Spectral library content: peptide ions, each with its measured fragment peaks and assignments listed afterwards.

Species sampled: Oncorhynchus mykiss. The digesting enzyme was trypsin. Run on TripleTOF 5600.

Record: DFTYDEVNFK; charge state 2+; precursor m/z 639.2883
1259.564;79
1015.470;999 y8+
914.425;602 y7+
851.350;31
753.261;42 b6-H2O+
752.355;111
751.362;676 y6+
734.335;36 y6-NH3+
636.332;135 y5+
624.250;30
605.256;45
529.235;43
509.195;39 b4-H2O+
507.292;142 y4+
490.263;37 y4-NH3+
485.286;56
481.211;106
457.721;36 y7++
446.184;43
408.221;258 y3+
408.138;74 internal-YDE
391.200;128 y3-NH3+
380.145;73 internal-TYD
364.149;128 b3+
363.208;36
346.139;147 b3-H2O+
325.153;31
318.142;68
294.179;141 y2+
279.102;55
263.104;307 b2+
262.118;49 internal-NF
261.088;36
251.106;36
249.132;30
245.079;136
237.124;153
235.108;912 a2+
219.115;37
217.096;98
Match confidence: high

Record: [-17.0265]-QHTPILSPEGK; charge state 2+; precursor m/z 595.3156
1171.612;336
1077.482;105
962.503;83
942.552;105
941.521;85 y9+
912.433;614
841.498;104
840.478;999 y8+
825.409;124
760.418;83
743.440;125 y7+
742.392;124 b7-H2O+
724.377;63
678.351;147
655.360;83 b6-H2O+
630.343;210 y6+
612.324;84 y6-H2O+
577.305;84
560.284;104 b5+
542.271;108 b5-H2O+
517.273;274
430.227;279 y4+
429.185;84 b4-H2O+
401.198;98
357.070;442
355.072;480
350.148;746 b3+
306.121;139
304.147;105
281.049;201
269.005;232
268.000;147
267.001;313
251.115;62
250.119;254
249.098;339 b2+
223.073;104
221.107;105 a2+
205.100;105
204.134;189 y2+
Match confidence: high

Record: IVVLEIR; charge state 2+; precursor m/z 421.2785
728.475;169 y6+
629.401;999 y5+
612.351;10
530.333;199 y4+
417.252;57 y3+
342.196;10
312.231;27 b3+
288.207;82 y2+
271.176;20 y2-NH3+
243.139;13 internal-LE
213.164;137 b2+
Match confidence: high

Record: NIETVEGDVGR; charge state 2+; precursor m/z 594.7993
1084.521;54
971.451;54
962.443;164
961.452;999 y9+
952.520;54
944.497;41
943.446;243 y9-H2O+
874.300;42
832.409;646 y8+
744.388;67
732.360;94
731.371;423 y7+
632.293;440 y6+
614.295;67 y6-H2O+
560.262;54
542.767;67
542.302;68
504.240;41
503.265;219
472.233;54 y9-H2O++
443.216;84
440.216;68 b4-H2O+
401.987;54
357.178;122 b3+
357.065;218
355.069;176
340.159;54
331.207;206 y3+
326.172;54
281.051;124
268.997;68
266.994;144
232.139;67 y2+
229.124;81
228.130;168 b2+
221.080;92
215.107;41
213.087;54
209.140;54
201.126;54
Match confidence: high